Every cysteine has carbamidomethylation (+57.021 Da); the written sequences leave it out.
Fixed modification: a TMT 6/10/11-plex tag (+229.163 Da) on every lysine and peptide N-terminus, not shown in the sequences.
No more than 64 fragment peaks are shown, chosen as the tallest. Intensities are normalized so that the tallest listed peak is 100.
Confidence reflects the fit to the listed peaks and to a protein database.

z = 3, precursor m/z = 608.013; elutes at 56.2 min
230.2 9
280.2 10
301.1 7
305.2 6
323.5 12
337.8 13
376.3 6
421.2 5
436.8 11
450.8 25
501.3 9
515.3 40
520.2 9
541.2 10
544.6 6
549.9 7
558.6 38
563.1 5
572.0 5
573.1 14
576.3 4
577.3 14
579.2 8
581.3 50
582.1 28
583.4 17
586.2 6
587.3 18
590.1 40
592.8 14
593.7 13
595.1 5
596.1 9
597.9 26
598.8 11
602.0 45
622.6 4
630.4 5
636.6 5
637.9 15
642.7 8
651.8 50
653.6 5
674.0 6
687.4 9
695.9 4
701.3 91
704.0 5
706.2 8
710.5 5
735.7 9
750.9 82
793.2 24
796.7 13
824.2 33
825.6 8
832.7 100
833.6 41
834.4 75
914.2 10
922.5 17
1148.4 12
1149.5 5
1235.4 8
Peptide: KSPEESWVVFR
Probability: 0.99
Elemental formula: C79[13C]8H134N18[15N]2O22 | Monoisotopic mass: 1821.0191 Da | Source protein: Sorting nexin-16 (Snx16, Q8C080) | Location: 133-143 | Organism: Mus musculus | Precursor neutral mass: 1821.017 Da
Assignments: 701.3 [b8++], 750.9 [b9++], 651.8 [b7++], 602.0 [parent-H2O+++], 515.3 [b5++], 558.6 [b6++], 824.2 [b10++], 450.8 [b4++], 793.2 [y6], 587.3 [b1], 922.5 [y7], 337.8 [b2++], 1148.4 [y9], 520.2 [y4], 706.2 [y5], 1235.4 [y10], 549.9 [b6-H2O++], 305.2 [y2-NH3], 421.2 [y3], 1149.5 [y9 isotope]

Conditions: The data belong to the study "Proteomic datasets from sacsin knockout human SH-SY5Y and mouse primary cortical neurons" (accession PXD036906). The material is from Mus musculus. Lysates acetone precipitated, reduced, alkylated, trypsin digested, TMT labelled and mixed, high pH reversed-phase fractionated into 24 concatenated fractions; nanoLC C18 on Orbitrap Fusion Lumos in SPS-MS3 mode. Protein digestion was performed with trypsin. Ion dissociation was performed by CID. Low-resolution MS/MS; allow 0.5 m/z on fragment masses.